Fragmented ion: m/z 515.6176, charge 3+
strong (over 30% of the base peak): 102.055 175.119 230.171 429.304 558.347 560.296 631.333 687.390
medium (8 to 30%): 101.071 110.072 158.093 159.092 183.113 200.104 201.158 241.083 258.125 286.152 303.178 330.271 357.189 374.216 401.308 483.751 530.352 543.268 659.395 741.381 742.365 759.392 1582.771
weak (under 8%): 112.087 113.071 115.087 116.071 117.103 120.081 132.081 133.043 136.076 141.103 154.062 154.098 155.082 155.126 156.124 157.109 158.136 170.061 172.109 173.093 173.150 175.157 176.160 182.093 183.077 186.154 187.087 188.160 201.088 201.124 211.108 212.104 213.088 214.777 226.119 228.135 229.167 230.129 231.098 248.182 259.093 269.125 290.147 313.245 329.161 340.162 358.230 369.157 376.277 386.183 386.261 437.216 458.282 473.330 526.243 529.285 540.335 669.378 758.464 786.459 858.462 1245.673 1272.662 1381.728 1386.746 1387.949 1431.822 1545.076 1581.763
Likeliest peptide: K(tmt)AEEVQAWAQR - near certain
PTMs: a TMT 6/10/11-plex tag on K1 | Formula: C65[13C]4H110N19[15N]O20 | Precursor mass error: -0.0 ppm | Protein match: Small ribosomal subunit protein mS26 (MRPS26, Q9BYN8) | Location: 142-152 | Taxon: Homo sapiens | Neutral mass: 1543.831 Da | Order not shown by the fragments: K1-A2
Marked peaks:
ion	m/z
y1	175.119
y2	303.178
y3	374.216
y4	560.296
y5	631.333
y6	759.392
y7	858.462
b2	429.304
b3	558.347
b4	687.390
b5	786.459
y1-H2O	157.109
y1-NH3	158.093
y2-NH3	286.152
y3-NH3	357.189
y4-NH3	543.268
y6-NH3	742.365
b3-H2O	540.335
b4-H2O	669.378
a1	330.271
a2	401.308
a3	530.352
a4	659.395
a5	758.464
internal-QA-CO	172.109
internal-AE-CO	173.093
internal-AE-H2O	183.077
internal-QA	200.104
internal-AE	201.088
internal-VQ	228.135
internal-AW-CO	230.129
internal-EE-CO	231.098
internal-EE-H2O	241.083
internal-AW	258.125
internal-EE	259.093
internal-AWA	329.161
internal-QAW	386.183
imm Q	101.071
imm E	102.055
imm R-NH3	112.087
imm W	159.092
cleaved tag	230.171

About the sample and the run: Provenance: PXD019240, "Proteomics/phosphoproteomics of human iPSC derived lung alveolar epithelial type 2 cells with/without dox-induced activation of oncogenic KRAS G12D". The sample comes from Homo sapiens. Sample details: strain: iPSC line with NKX2-1 GFP and SFTPC tdTomato reporters; material: iPSC-derived alveolar epithelial type 2 cells; genotype: doxycycline-inducible KRAS G12D in AAVS1; extract: whole proteome; tmt mix: doxycycline vs vehicle. The peptides result from digestion with trypsin. Acquisition instrument: Q Exactive HF-X. Fragment peaks have been charge-reduced to 1+ wherever their charge could be determined.